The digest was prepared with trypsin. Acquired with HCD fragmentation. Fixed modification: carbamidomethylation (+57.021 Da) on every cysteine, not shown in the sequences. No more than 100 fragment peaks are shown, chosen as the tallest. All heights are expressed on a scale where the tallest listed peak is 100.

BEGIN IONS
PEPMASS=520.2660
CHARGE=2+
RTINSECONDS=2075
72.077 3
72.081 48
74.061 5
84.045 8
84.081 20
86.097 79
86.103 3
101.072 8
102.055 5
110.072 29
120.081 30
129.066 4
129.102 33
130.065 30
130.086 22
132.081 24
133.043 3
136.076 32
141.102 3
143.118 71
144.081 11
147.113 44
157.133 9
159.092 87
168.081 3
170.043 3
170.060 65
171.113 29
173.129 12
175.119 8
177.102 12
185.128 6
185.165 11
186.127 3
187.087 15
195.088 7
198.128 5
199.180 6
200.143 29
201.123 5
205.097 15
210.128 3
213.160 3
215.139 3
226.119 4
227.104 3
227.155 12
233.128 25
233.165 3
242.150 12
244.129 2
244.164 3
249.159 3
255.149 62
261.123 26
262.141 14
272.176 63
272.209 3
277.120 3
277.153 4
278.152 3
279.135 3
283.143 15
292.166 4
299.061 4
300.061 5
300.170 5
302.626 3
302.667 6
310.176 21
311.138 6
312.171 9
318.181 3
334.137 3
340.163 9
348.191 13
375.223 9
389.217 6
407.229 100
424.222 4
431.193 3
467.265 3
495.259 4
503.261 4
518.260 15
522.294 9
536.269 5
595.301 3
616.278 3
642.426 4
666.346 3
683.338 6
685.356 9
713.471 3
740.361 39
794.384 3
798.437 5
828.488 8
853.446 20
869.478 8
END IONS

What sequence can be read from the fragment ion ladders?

With m/z 520.2660 and charge 2+, the precursor has a neutral mass of 1038.517 Da.

Start at 19.018 (water plus a proton) and follow the y series from the C-terminus:
y1 147.113: +128.095 = K
y2 310.176: +163.063 = Y
y3 407.229: +97.053 = P
y4 536.269: +129.040 = E
y5 683.338: +147.069 = F
y6 740.361: +57.023 = G
y7 853.446: +113.085 = L/I
MH+ - last y ion: 186.08 = W

The matching peptide is WLGFEPYK; 1038.517 Da is its calculated mass. Caveat: nothing in these steps tells L from I.

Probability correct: 0.99
Annotation: 84.045 (immonium E-H2O) | 84.081 (immonium K-NH3) | 86.097 (immonium L/I) | 102.055 (immonium E) | 120.081 (immonium F) | 129.102 (y1-H2O) | 130.086 (y1-NH3) | 136.076 (immonium Y) | 147.113 (y1) | 159.092 (immonium W) | 272.176 (a2) | 292.166 (y2-H2O) | 300.170 (b2) | 310.176 (y2) | 318.181 (internal-LGF) | 334.137 (internal-GFE) | 389.217 (y3-H2O) | 407.229 (y3) | 431.193 (internal-GFEP) | 518.260 (y4-H2O) | 536.269 (y4) | 683.338 (y5) | 740.361 (y6) | 853.446 (y7)